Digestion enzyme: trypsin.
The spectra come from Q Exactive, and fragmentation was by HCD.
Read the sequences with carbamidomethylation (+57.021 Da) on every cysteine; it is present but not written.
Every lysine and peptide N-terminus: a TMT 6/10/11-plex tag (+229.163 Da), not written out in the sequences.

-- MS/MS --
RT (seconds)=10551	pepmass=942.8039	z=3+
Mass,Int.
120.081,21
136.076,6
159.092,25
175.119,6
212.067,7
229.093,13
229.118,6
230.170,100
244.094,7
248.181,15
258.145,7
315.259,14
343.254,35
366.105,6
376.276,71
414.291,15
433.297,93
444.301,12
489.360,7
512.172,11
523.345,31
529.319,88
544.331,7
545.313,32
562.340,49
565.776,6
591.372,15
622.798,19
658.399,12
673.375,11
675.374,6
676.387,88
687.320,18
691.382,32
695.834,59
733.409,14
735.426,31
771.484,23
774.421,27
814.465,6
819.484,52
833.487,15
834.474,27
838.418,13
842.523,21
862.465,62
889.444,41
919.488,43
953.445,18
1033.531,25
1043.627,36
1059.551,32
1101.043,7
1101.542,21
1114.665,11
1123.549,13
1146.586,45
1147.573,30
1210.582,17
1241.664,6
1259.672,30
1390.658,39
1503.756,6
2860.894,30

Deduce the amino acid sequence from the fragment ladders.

In neutral form, the 3+ precursor at m/z 942.8039 has a mass of 2825.390 Da.

Start at 19.018 (water plus a proton) and follow the y series from the C-terminus:
y1 376.276: +357.258 = K(+229.16)
y2 433.297: +57.021 = G
y3 562.340: +129.043 = E
y4 691.382: +129.042 = E
y5 838.418: +147.036 = M(+15.99)
y6 953.445: +115.027 = D
y8 1123.549: +170.104 = tentatively A + V, or G + L/I, order unknown
y9 1210.582: +87.033 = S
From the final y ion to the whole peptide (MH+): 1615.82 = a stretch of undetermined residues

Take a proton (1.007) as the start and read the b series from the N-terminus:
b1 343.254: +342.247 = L/I with the terminal +229.16
b2 414.291: +71.037 = A
b3 529.319: +115.028 = D
b4 676.387: +147.068 = F
b5 862.465: +186.078 = W
b6 919.488: +57.023 = G
b7 1033.531: +114.043 = N
b8 1147.573: +114.042 = N
b10 1390.658: +243.085 = tentatively D + Q, or E + N, or G + W, order unknown
b11 1503.756: +113.098 = L/I

Between the cleavages of b 1503.756 and y 1210.582, by the precursor mass: 113.07 = L/I

These steps get as far as LADFWGNN<gap 243.085>LLS<gap 170.104>DM[+15.9949]EEGK, leaving the gaps open. Leu and Ile weigh the same, so both are written L.

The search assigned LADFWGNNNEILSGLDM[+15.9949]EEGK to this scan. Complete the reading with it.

Gap 243.085 -> NE (243.086)
Gap 170.104 -> GL (170.106)
The peptide's calculated mass is 2825.395 Da.

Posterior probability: 99%
Fragment matches:
whole tag	230.17
y2+	433.30
b3+	529.32
b4+	676.39
y1+	376.28
b5+	862.47
y3+	562.34
y9-CH4SO+	1146.59
b6+	919.49
y6-CH4SO+	889.44
b10+	1390.66
b1+	343.25
y3-NH3+	545.31
y4+	691.38
y8-CH4SO+	1059.55
b8+	1147.57
y10-CH4SO+	1259.67
a5+	834.47
y5-CH4SO+	774.42
imm(W)	159.09
b7+	1033.53
imm(F)	120.08
y6+	953.45
y9+	1210.58
b2+	414.29
a1+	315.26
int NN	229.09
y5+	838.42
y8+	1123.55
y4-H2O+	673.38
int NE	244.09
y3-H2O+	544.33
int LSG	258.15
b11+	1503.76
int LD	229.12